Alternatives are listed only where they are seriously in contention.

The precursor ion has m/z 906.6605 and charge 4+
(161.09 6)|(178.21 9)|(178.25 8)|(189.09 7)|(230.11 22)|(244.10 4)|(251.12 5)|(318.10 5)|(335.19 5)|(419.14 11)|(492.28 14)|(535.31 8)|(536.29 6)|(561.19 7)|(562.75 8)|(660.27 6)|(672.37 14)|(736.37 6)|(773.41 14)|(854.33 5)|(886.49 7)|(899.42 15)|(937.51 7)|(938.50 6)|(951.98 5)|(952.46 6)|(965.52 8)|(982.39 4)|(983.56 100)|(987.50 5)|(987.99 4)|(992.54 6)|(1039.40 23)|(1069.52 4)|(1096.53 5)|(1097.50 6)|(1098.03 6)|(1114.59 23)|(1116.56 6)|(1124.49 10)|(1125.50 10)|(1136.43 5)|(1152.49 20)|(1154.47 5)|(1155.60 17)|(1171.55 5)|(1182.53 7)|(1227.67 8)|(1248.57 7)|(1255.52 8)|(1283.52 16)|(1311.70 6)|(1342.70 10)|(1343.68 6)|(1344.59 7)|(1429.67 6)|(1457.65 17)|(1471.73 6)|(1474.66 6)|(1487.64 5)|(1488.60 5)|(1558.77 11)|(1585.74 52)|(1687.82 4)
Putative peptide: TSDDLGAGDQGIMFGYATNESEDLMPLTHSLSTK + a sodium ion in place of a proton (+21.982 Da) (site open), probability 90%
Fragment annotation:
mz,ion
983.56,y9
1039.40,b11
1114.59,y10
1152.49,b12
1283.52,b13
492.28,y9 2+
773.41,y7
672.37,y6
419.14,b4
1558.77,y14
1342.70,y12
1125.50,a12 isotope
1124.49,a12
535.31,y5
1255.52,a13
1227.67,y11
189.09,b2
886.49,y8
1097.50,y20 2+
1471.73,y13
736.37,y13 2+
161.09,a2
318.10,int. SDD
951.98,y17 2+
854.33,b9
1487.64,b15
335.19,y3
244.10,int. NE
982.39,b10
1687.82,y15

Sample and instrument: The sample under study is from Pyropia haitanensis. The study asks how the intertidal red alga Neoporphyra haitanensis responds at the protein level to desiccation and rehydration cycling. Thalli were air-dried to set relative water contents and then rehydrated. These runs compare fully hydrated thalli with thalli dried to 5% relative water content, using label-free proteomics. Conditions of this sample: material: thalli; treatment: desiccation to 5% relative water content. Cleavage enzyme: trypsin. Data were collected with HCD fragmentation on Orbitrap Fusion Lumos.